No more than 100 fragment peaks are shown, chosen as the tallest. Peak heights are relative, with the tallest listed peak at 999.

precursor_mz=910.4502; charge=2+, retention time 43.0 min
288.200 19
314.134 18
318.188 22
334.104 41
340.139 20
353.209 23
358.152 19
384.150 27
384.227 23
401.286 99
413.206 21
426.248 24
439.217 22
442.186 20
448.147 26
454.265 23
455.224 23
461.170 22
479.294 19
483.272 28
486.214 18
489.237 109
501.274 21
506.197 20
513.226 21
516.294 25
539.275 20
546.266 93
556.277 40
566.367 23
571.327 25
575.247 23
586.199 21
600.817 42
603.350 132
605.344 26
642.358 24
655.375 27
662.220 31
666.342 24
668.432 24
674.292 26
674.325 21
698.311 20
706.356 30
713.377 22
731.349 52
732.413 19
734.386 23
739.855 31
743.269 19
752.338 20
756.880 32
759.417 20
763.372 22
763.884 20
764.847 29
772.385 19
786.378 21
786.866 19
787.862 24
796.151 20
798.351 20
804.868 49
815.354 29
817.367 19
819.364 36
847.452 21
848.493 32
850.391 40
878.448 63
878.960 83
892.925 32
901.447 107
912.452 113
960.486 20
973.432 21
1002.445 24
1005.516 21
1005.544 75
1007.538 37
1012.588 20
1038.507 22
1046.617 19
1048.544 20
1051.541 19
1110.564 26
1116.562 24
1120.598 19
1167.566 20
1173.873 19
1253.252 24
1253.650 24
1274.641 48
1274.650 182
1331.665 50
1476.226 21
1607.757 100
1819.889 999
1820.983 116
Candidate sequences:
- LVEM(ox)GPGDGTLMSDLLR (very strong)
Elemental formula: C76H130N20O27S2
Cleavages seen: 10 of 16
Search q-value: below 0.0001
Organism: Caulobacter vibrioides
Observed mass: 1818.886 Da
Peak identities: 1819.889 prec; 603.350 y5; 489.237 b4; 901.447 prec-H2O++; 1607.757 y15; 401.286 y3; 546.266 b5; 1005.544 y9; 878.448 prec-CH4SO++; 731.349 y14-NH3++; 1331.665 y13; 1274.641 y12; 739.855 y14++; 815.354 b8; 666.342 y13++; 734.386 y6; 973.432 b10; 288.200 y2

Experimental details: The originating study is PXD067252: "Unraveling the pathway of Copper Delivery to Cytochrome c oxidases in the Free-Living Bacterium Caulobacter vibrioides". This sample is of Caulobacter vibrioides NA1000 origin. The study examines how Caulobacter vibrioides delivers copper to its aa3-type and cbb3-type cytochrome c oxidases, including the roles of the FixI ATPase, the PccA chaperone, CtaG and the outer membrane receptor TccA. Label-free proteomics compared whole-cell proteomes of wild type and Cu-trafficking or oxidase mutants, and of cells grown aerobically or microaerobically in PYE medium. Sample details: strain: NA1000; material: whole cells. Digestion enzyme: trypsin. The instrument used was timsTOF Pro.